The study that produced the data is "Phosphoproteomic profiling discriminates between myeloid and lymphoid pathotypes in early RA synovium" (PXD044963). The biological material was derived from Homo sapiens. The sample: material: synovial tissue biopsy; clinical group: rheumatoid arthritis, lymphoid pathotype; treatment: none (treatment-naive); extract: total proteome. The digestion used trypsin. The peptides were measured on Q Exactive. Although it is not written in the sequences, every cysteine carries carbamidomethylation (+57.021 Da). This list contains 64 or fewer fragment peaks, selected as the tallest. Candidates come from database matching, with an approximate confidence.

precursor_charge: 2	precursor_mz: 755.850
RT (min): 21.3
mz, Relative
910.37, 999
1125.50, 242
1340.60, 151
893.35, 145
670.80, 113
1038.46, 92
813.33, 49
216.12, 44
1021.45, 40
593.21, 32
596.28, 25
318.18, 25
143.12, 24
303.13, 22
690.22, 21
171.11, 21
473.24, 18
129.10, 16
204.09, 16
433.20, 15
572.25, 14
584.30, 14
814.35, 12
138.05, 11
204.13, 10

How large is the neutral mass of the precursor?
1509.685 Da, which is the difference m/z − 1.00728 multiplied by 2.

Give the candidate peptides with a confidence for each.
AVSQSKPGCYDNGK [very strong, 99%]

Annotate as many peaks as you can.
y8 at 910.37, y10 at 1125.50, y12 at 1340.60, y8-NH3 at 893.35, y12++ at 670.80, y9 at 1038.46, y7 at 813.33, y9-NH3 at 1021.45, internal-PGCYD at 593.21, y5 at 596.28, y3 at 318.18, a2 at 143.12, internal-SQS at 303.13, b2 at 171.11, b5 at 473.24, y1-H2O at 129.10, y4 at 433.20, b6-NH3 at 584.30, y2 at 204.13

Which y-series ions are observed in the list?
y2, y3, y4, y5, y7, y8, y9, y10 and y12.

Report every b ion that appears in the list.
b2 and b5.

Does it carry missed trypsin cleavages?
The peptide contains none.

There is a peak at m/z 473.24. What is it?
m/z 473.24 is assigned as b5, that is, the first 5 residues (AVSQS), charge 1+.